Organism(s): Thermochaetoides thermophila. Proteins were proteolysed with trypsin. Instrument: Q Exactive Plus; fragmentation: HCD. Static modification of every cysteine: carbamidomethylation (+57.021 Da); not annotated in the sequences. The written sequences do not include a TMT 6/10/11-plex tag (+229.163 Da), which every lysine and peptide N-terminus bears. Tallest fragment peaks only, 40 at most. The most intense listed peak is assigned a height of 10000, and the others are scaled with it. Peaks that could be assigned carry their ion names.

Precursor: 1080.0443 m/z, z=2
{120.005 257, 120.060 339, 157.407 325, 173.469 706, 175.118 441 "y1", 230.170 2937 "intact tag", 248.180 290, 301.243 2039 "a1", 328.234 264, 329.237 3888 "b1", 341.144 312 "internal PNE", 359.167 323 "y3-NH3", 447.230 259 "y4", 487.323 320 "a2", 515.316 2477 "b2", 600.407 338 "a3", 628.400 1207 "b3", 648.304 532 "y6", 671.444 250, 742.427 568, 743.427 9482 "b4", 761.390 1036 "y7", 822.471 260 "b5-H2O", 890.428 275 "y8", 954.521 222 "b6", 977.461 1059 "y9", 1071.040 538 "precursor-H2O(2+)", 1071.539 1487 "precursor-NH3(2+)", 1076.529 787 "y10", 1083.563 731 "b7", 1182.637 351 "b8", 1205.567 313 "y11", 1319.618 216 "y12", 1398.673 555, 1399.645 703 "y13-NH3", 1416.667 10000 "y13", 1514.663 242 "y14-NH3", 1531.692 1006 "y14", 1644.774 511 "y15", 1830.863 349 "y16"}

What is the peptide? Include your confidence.
VWLDPNEVSEISNANSR [0.99]